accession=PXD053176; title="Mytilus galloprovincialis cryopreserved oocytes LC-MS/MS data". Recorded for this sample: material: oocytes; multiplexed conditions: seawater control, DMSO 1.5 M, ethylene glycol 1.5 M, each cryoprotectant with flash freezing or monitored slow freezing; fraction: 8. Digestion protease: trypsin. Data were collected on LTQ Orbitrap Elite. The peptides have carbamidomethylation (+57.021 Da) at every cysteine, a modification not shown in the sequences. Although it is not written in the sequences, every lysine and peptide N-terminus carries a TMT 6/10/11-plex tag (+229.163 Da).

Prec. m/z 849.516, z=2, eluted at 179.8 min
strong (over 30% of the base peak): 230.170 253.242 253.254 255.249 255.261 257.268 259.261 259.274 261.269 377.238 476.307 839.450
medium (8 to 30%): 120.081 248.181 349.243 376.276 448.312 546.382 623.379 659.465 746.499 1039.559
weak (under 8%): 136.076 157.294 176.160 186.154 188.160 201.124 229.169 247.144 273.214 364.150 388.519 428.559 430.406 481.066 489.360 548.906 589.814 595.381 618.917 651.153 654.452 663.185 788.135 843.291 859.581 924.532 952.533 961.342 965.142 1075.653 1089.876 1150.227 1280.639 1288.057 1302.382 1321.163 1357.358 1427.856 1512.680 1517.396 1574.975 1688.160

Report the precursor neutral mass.
1697.017 Da = 2 × (m/z − 1.00728).

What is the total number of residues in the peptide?
Length: 11 residues.

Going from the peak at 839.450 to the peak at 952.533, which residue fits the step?
A gap of 113.083 fits leucine or isoleucine (L/I), residue mass 113.084.

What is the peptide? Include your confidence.
  FVFTDISIGLK | 0.99

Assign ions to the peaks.
- 230.170: tag ion
- 839.450: b5
- 377.238: b1
- 476.307: b2
- 349.243: a1
- 376.276: y1
- 546.382: y3
- 746.499: y5
- 448.312: a2
- 1039.559: b7
- 120.081: F immonium
- 659.465: y4
- 623.379: b3
- 952.533: b6
- 859.581: y6
- 1075.653: y8
- 489.360: y2
- 595.381: a3
- 364.150: internal FTD

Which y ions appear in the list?
y1, y2, y3, y4, y5, y6 and y8.

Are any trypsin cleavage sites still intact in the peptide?
Zero missed sites.

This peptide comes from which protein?
Small subunit ribosomal protein S22 (MGAL_10B065374, A0A8B6G750), residues 134 to 144.

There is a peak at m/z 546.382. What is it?
m/z 546.382 is assigned as y3, that is, the last 3 residues (GLK), charge 1+.